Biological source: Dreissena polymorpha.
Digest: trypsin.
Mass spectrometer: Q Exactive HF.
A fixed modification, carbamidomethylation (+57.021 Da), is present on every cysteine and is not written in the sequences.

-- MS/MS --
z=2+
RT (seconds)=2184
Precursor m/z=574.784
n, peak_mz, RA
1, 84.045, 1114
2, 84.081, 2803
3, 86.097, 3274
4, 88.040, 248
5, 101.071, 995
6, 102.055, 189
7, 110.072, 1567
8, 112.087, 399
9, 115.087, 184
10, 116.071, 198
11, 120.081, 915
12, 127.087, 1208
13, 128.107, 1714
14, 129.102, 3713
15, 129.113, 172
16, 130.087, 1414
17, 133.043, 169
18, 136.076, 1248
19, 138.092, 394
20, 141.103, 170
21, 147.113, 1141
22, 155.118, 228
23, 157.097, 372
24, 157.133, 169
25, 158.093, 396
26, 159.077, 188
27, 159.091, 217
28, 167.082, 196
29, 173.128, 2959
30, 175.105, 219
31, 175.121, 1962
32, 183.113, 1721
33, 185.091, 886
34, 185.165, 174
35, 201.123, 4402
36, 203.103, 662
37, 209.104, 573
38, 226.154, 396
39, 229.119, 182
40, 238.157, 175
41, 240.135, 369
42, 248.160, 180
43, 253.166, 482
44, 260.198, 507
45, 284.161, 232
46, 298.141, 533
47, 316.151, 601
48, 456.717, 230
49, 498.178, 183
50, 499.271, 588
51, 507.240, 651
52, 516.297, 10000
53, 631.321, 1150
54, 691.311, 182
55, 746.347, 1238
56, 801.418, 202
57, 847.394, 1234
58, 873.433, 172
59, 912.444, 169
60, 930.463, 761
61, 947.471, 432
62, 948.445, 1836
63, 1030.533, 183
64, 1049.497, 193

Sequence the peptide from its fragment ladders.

Precursor (2+) at m/z 574.784: neutral mass 1147.553 Da.

In the y series, reading runs from the C-terminus and begins at water plus a proton (19.018):
y1 175.121: +156.103 = R
y 516.297: +341.176 = an unresolved gap
y 631.321: +115.024 = D
y 746.347: +115.026 = D
y 847.394: +101.047 = T
y 948.445: +101.051 = T
y 1049.497: +101.052 = T
Remainder from the last y ion to MH+: 99.06 = V

What the steps support is VTTTDD[341.176 Da]R; they leave the rest open.

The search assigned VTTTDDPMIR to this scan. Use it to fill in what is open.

341.176 = PMI (calculated 341.177)
Whole peptide: calculated 1147.554 Da, measured 1147.553.

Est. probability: 99%
Explained peaks:
ion	m/z
immonium L/I	86.097
immonium D	88.040
immonium R-NH3	112.087
immonium R	129.113
y_1-NH3	158.093
a_2	173.128
y_1	175.121
b_2-H2O	183.113
int. TT-H2O	185.091
b_2	201.123
int. TT	203.103
b_3-H2O	284.161
y_4-NH3	499.271
y_4	516.297
y_5	631.321
y_6	746.347
y_7	847.394
y_8	948.445
y_9	1049.497